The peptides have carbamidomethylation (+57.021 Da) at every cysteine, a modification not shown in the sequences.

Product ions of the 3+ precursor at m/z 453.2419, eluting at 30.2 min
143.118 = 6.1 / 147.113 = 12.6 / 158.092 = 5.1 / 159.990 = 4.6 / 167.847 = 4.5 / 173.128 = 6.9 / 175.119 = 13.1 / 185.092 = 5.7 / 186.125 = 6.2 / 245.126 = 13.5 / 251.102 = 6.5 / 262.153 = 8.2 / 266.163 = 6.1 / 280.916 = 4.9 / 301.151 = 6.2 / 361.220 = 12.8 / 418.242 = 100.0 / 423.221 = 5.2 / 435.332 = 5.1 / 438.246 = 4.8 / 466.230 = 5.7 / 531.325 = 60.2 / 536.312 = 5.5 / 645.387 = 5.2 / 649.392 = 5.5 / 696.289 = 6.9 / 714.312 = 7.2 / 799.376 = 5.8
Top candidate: GKDYYSILGVSR [0.99]
Modified residues: none | Calculated monoisotopic mass: 1356.7038 Da | Precursor mass error: +0.1 ppm | Matched intensity: 74% | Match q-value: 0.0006 | Neutral mass: 1356.704 Da | Order not shown by the fragments: G1-K2, Y4-S6
Peak assignments: 175.119 y1, 262.153 y2, 361.220 y3, 418.242 y4, 531.325 y5, 266.163 y5^2, 186.125 b2, 301.151 b3, 714.312 b6, 158.092 y1-17, 245.126 y2-17, 696.289 b6-18, 251.102 internal-YS

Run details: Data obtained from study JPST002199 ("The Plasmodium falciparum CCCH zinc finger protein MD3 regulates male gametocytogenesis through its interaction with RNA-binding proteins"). Sample conditions: organism: Plasmodium falciparum. Protease used: trypsin. Fragment ions were generated by HCD.